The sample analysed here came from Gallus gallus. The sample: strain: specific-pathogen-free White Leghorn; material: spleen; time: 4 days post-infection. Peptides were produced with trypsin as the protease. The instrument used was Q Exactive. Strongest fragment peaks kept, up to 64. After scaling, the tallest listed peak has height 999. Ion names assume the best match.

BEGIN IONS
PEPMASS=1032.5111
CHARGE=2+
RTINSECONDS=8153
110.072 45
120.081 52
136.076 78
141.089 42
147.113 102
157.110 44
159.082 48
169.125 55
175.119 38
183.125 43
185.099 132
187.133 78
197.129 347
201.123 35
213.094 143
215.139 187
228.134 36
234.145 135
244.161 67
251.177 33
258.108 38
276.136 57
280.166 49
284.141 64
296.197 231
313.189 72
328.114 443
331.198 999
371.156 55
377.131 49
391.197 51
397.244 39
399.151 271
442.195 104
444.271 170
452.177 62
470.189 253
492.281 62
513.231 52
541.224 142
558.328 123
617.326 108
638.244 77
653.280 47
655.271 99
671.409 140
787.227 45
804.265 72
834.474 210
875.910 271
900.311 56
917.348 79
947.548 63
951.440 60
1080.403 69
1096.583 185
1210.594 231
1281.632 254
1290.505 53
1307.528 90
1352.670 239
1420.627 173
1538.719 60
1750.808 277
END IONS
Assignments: y3 at 331.198 | internal-PDD at 328.114 | b2-H2O at 197.129 | y16 at 1750.808 | internal-PDDA at 399.151 | y16 2+ at 875.910 | y11 at 1281.632 | internal-PDDAA at 470.189 | y12 at 1352.670 | y10 at 1210.594 | b3-H2O at 296.197 | y7 at 834.474 | b2 at 215.139 | internal-PDDAAA at 541.224 | y6 at 671.409 | y2 at 234.145 | y5 at 558.328 | y1 at 147.113 | imm. Y at 136.076 | y3-H2O at 313.189 | y8 at 947.548 | y14 at 1538.719 | b10-NH3 at 951.440 | internal-YLN at 391.197 | internal-NC[Methylthio]I at 377.131 | internal-DAA at 258.108 | internal-LN at 228.134 | internal-TV at 201.123
Peptide candidates: {"LTVPDDAAANC[Methylthio]IYLNIPSK": 0.99}
PTMs: methylthio (MMTS) blocking on C11
Chemical formula: C90H146N22O29S2
Error: +0.4 ppm
Backbone bonds with an ion: 13 of 18
Neutral mass: 2063.008 Da
Stretches of unproven order: L1-T2, P4-D5, D6-A7, N10-C11, N15-I16